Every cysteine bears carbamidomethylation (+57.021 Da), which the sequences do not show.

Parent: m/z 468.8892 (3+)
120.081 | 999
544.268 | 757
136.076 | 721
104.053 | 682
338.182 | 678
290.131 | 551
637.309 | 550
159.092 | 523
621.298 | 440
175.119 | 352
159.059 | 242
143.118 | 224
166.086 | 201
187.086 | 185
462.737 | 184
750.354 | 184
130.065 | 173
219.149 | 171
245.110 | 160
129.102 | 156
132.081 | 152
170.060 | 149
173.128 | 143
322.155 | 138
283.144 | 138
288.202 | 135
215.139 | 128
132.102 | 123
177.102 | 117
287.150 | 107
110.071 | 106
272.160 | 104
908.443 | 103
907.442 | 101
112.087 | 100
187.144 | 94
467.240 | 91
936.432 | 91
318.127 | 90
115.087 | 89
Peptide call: MWYFRPGEYR
Confidence: 0.99
Modified residues: none; Molecular formula: C67H89N17O15S; Error: +0.9 ppm
Peak identities: 104.05 [imm M] | 112.09 [imm R-NH3] | 120.08 [imm F] | 136.08 [imm Y] | 159.09 [imm W] | 175.12 [y1] | 290.13 [a2] | 318.13 [b2] | 338.18 [y2] | 462.74 [y7++] | 467.24 [internal-YFR] | 544.27 [y8++] | 621.30 [y5] | 637.31 [y9++] | 907.44 [y7-NH3] | 908.44 [y7-NH3 13C]

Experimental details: Organism: Danio rerio. Conditions of this sample: material: whole larvae; time: 6 days post fertilization. The enzyme used for digestion was trypsin. The instrument used was Q Exactive.